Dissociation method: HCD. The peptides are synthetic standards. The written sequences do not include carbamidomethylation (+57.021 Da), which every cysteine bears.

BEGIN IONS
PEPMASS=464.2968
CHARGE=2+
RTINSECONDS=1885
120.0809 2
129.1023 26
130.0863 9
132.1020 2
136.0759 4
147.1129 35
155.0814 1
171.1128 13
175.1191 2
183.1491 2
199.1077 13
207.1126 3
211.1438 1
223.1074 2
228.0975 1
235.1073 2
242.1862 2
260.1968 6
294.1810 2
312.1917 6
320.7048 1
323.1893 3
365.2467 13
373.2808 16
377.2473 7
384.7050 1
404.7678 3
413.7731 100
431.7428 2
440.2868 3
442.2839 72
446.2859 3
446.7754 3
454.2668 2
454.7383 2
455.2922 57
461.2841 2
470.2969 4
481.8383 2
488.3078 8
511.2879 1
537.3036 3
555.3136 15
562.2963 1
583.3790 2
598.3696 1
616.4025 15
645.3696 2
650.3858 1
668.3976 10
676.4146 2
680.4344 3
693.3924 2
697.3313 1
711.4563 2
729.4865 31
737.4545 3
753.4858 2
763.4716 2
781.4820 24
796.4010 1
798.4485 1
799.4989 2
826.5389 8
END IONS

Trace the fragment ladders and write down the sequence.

The precursor at m/z 464.2968, charge 2+, has a neutral mass of 926.579 Da.

From the C-terminus, the y series, with water plus one proton (19.018) as its origin:
y1 147.1129: +128.0951 = K
y2 260.1968: +113.0839 = L/I
y3 373.2808: +113.0840 = L/I
y4 488.3078: +115.0270 = D
y5 616.4025: +128.0947 = K
y6 729.4865: +113.0840 = L/I
y7 826.5389: +97.0524 = P
Subtract the last y ion from the whole peptide (MH+): 101.05 = T

b ladder as read from the N-terminus, with a proton (1.007) as the base:
b2 199.1077: +198.1004 = perhaps P + T (order unknown)
b3 312.1917: +113.0840 = L/I
b4 440.2868: +128.0951 = K
b5 555.3136: +115.0268 = D
b6 668.3976: +113.0840 = L/I
b7 781.4820: +113.0844 = L/I
What remains between the final b ion and the whole peptide (MH+, less water)? 128.09 = K

Peptide: TPLKDILK | calculated mass: 926.580 Da. Caveat: nothing in these steps tells L from I.

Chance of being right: 99%
Peak annotations:
129.10	y1-H2O
130.09	y1-NH3
147.11	y1
171.11	a2
183.15	internal PL-CO
199.11	b2
211.14	internal PL
242.19	y2-H2O
260.20	y2
294.18	b3-H2O
312.19	b3
365.25	y6++
373.28	y3
404.77	y7-H2O++
413.77	y7++
440.29	b4
454.27	internal PLKD
455.29	precursor-H2O++
470.30	y4-H2O
488.31	y4
537.30	b5-H2O
555.31	b5
616.40	y5
650.39	b6-H2O
668.40	b6
680.43	internal PLKDIL
729.49	y6
753.49	a7
763.47	b7-H2O
781.48	b7
826.54	y7